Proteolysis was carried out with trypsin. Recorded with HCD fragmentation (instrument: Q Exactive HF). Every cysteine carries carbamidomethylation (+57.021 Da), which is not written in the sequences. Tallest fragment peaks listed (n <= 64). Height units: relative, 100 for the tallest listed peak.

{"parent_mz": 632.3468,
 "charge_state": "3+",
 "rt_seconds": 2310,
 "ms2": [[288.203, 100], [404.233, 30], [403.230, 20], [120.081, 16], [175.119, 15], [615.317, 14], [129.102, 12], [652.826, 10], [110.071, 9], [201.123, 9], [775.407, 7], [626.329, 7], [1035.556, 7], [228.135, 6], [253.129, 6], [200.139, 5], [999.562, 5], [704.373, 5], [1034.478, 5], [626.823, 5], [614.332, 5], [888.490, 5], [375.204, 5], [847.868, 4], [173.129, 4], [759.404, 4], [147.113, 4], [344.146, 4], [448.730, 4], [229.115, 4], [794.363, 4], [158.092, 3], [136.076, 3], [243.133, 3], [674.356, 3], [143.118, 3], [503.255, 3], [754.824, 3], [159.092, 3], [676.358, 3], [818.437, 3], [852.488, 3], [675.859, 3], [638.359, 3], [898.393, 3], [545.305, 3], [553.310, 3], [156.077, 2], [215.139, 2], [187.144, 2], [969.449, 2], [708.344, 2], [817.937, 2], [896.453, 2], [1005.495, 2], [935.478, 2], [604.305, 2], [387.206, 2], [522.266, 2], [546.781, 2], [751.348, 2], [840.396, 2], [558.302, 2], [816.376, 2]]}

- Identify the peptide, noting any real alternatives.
  GDRPVILTFHDVGLNNK - high

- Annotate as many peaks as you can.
  110.071 is immonium H, 120.081 is immonium F, 129.102 is y1-H2O, 147.113 is y1, 156.077 is b3-H2O(2+), 375.204 is y3, 448.730 is y8(2+), 522.266 is y9(2+), 545.305 is y5, 626.329 is b11(2+), 638.359 is b6, 675.859 is b12(2+), 676.358 is b12(2+) iso1, 704.373 is b13(2+), 759.404 is y7, 775.407 is y14-NH3(2+), 817.937 is b15(2+), 818.437 is b15(2+) iso1, 852.488 is b8, 896.453 is y8, 999.562 is b9

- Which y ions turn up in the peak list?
  y1, y3, y5, y7, y8 and y9.

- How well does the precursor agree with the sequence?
  That is an error of +6.6 ppm, since the calculated m/z is 632.3426.

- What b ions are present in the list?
  b6, b8, b9, b11, b12, b13 and b15.